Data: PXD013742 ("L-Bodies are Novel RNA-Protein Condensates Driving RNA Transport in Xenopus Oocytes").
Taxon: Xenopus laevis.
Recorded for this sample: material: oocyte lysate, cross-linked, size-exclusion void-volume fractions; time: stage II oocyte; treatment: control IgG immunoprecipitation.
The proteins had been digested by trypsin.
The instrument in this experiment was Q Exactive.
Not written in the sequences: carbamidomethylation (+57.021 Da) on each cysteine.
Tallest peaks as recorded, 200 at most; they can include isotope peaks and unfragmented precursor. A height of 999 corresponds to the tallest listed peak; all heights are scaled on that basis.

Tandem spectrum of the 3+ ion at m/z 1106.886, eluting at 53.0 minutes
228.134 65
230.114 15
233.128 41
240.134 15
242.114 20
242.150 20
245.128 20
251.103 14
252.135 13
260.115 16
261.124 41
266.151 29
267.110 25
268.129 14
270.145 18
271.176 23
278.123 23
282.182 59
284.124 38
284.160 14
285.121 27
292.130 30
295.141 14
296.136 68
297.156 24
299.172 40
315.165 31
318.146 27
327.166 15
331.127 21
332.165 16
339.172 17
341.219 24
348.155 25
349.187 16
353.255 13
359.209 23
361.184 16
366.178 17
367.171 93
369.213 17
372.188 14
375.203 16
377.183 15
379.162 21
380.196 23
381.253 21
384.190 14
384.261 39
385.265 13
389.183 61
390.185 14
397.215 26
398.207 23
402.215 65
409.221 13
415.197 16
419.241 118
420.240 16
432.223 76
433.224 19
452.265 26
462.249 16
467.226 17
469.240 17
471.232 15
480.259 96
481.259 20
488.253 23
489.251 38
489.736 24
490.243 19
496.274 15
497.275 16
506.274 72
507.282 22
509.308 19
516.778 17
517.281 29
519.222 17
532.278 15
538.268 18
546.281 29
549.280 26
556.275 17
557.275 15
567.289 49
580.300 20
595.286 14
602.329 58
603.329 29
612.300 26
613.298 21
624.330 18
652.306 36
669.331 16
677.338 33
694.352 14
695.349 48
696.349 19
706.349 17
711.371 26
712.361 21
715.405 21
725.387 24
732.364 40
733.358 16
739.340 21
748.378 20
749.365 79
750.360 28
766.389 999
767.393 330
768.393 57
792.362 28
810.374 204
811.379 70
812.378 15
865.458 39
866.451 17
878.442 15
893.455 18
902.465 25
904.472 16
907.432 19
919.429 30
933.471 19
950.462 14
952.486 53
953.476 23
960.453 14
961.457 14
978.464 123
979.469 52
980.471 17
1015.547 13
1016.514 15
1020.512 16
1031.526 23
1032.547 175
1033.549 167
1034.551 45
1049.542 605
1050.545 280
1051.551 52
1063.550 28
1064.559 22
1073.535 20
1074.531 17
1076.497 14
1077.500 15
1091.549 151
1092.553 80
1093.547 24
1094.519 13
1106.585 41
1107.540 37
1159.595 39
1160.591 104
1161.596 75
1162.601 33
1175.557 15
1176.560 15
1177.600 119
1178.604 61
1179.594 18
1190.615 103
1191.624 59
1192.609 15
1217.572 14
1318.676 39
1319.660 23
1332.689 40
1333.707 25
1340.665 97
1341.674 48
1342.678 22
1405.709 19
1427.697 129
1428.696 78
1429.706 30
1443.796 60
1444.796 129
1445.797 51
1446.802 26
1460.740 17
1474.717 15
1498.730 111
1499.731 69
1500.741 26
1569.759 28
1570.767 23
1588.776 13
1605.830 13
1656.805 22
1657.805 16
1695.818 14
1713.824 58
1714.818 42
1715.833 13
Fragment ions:
419.24 y3 +PFR
506.27 y4 +S
669.33 y5 +Y
766.39 y6 +P
865.46 y7 +V
952.49 y8 +S
1049.54 y9 +P
1177.60 y10 +Q
1340.67 y11 +Y
1427.70 y12 +S
1498.73 y13 +A
1569.76 y14 +A
1656.81 y15 +S
1713.82 y16 +G
296.14 b3 +ASH
367.17 b4 +A
480.26 b5 +L
567.29 b6 +S
695.35 b7 +Q
810.37 b8 +D
907.43 b9 +P
978.46 b10 +A
489.74 b10++
1091.55 b11 +I
546.28 b11++
1190.62 b12 +V
1318.68 b13 +Q
1405.71 b14 +S
1605.83 b16 +SL
402.22 y3-NH3
489.25 y4-NH3
245.13 y4-NH3++
652.31 y5-NH3
748.38 y6-H2O
749.37 y6-NH3
1031.53 y9-H2O
1159.60 y10-H2O
580.30 y10-H2O++
1695.82 y16-H2O
278.12 b3-H2O
462.25 b5-H2O
549.28 b6-H2O
677.34 b7-H2O
339.17 b7-H2O++
792.36 b8-H2O
960.45 b10-H2O
1073.54 b11-H2O
694.35 b14-H2O++
1474.72 b15-H2O
452.27 a5
1063.55 a11
228.13 int VQ
230.11 int SAA
233.13 int PY-CO
251.10 int SY
261.12 int PY
266.15 int PSV-H2O
282.18 int PAI
284.12 int DPA
284.16 int PSV
292.13 int YQ
297.16 int VQS-H2O
315.17 int VQS
331.13 int SQD
341.22 int IVQ
348.16 int PYS
379.16 int SYQ
381.25 int PAIV
389.18 int YQP
409.22 int SHAL
509.31 int PAIVQ
390.19 int YQP M+1
420.24 y3 M+1
481.26 b5 M+1
490.24 b10++ M+1
507.28 y4 M+1
696.35 b7 M+1
767.39 y6 M+1
768.39 y6 M+2
811.38 b8 M+1
812.38 b8 M+2
961.46 b10-H2O M+1
979.47 b10 M+1
980.47 b10 M+2
1050.55 y9 M+1
1051.55 y9 M+2
1064.56 a11 M+1
1074.53 b11-H2O M+1
1092.55 b11 M+1
1093.55 b11 M+2
1178.60 y10 M+1
1191.62 b12 M+1
1341.67 y11 M+1
1342.68 y11 M+2
1428.70 y12 M+1
1429.71 y12 M+2
1499.73 y13 M+1
1500.74 y13 M+2
1570.77 y14 M+1
1657.81 y15 M+1
1714.82 y16 M+1
1715.83 y16 M+2
Putative peptide: ASHALSQDPAIVQSSLGSAASYQPSVPYSPFR (secure, 99%)
Formula: C147H224N40O48 | Explained intensity: 70% | Bond coverage: 26 of 31 | Precursor neutral mass: 3317.636 Da | Order not shown by the fragments: A1-H3, S15-L16, P30-R32